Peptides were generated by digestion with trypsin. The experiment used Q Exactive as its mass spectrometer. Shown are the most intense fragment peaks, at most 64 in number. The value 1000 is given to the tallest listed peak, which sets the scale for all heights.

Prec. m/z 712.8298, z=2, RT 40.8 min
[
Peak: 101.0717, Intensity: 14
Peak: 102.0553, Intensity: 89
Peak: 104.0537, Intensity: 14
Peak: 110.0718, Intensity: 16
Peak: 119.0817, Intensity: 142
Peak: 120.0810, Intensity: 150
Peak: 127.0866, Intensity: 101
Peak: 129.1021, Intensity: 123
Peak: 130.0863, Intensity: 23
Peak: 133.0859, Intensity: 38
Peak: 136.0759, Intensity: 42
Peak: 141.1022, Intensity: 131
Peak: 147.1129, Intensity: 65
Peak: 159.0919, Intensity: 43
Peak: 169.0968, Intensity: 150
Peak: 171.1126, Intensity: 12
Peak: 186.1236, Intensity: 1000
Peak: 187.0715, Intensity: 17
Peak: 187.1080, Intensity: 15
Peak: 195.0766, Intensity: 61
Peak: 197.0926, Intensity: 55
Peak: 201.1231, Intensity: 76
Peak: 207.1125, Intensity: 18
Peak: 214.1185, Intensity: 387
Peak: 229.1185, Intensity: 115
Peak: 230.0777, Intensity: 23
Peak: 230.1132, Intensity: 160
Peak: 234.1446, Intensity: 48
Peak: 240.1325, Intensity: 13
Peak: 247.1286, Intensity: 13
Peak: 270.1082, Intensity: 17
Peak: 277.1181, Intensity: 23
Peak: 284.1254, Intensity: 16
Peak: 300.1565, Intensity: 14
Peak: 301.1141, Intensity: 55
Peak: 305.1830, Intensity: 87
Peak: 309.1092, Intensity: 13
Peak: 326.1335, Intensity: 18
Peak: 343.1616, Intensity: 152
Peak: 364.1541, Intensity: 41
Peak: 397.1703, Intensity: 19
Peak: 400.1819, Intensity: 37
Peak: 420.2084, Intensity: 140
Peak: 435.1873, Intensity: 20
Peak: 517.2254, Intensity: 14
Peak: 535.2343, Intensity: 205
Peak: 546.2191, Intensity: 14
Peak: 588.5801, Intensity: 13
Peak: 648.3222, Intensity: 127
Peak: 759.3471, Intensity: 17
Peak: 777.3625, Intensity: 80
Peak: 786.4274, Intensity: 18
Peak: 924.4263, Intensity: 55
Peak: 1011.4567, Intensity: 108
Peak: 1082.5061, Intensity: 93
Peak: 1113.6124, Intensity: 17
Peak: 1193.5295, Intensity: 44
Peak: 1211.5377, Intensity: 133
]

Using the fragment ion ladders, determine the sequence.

In neutral form, the 2+ precursor at m/z 712.8298 has a mass of 1423.645 Da.

y ladder (C-terminus first), start = water + proton (19.018):
y1 147.1129: +128.0951 = K
y2 234.1446: +87.0317 = S
y3 305.1830: +71.0384 = A
y4 420.2084: +115.0254 = D
y5 535.2343: +115.0259 = possibly D
y6 648.3222: +113.0879 = L/I
y7 777.3625: +129.0403 = E
y8 924.4263: +147.0638 = F
y9 1011.4567: +87.0304 = S
y10 1082.5061: +71.0494 = A
y11 1211.5377: +129.0316 = E
Taking the last y ion from MH+ leaves 213.11 = a gap, perhaps G + R, or N + V

The b series is read from the N-terminus and starts from a proton (1.007):
b2 214.1185: +213.1112 = a gap, perhaps G + R, or N + V
b3 343.1616: +129.0431 = E

What the steps support is <213.1112>EASFEL<115.0259>DASK; they leave the rest open. Any L could be I.

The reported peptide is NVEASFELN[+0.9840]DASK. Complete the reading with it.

213.1112: NV, 213.111 by calculation
115.0259: N[+0.9840], 115.027 by calculation
Peptide mass: 1423.647 Da (calculated).

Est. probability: 0.99
Ion assignments:
- a2+, 186.12
- b2+, 214.12
- y5+, 535.23
- b3+, 343.16
- F immonium, 120.08
- y4+, 420.21
- y11+, 1211.54
- y6+, 648.32
- y1-H2O+, 129.10
- int(VE), 229.12
- y9+, 1011.46
- y10+, 1082.51
- E immonium, 102.06
- y3+, 305.18
- y7+, 777.36
- int(VE-CO), 201.12
- y1+, 147.11
- y8+, 924.43
- b2-NH3+, 197.09
- y2+, 234.14
- y11-H2O+, 1193.53
- y1-NH3+, 130.09
- int(FE), 277.12
- int(EASF), 435.19
- b4-NH3+, 397.17
- b3-NH3+, 326.13
- y7-H2O+, 759.35
- int(DA), 187.07
- int(VEA), 300.16
- y5-H2O+, 517.23